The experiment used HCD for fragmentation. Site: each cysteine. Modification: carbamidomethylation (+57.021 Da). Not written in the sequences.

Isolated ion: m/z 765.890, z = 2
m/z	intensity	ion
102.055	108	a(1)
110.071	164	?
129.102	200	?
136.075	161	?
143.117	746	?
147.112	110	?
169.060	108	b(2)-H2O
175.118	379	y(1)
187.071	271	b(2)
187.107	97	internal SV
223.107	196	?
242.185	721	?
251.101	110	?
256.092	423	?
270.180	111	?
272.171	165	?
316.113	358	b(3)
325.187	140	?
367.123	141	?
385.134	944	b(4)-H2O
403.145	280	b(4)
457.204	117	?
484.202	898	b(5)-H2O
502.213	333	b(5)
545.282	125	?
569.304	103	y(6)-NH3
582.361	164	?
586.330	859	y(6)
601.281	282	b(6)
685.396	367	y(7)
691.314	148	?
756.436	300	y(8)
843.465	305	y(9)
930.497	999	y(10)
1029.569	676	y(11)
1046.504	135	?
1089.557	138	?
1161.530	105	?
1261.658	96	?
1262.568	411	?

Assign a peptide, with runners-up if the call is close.
(+42.01)-SGESVVSSAVPAAATR
Estimated probability: 99%

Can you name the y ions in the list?
y1, y6, y7, y8, y9, y10 and y11.

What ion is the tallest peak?
The ion y(10) accounts for m/z 930.497: the last 10 residues (SSAVPAAATR), charge 1+.

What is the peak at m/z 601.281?
Peak at m/z 601.281, assigned b(6): the first 6 residues (SGESVV), charge 1+.

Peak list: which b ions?
b2, b3, b4, b5 and b6.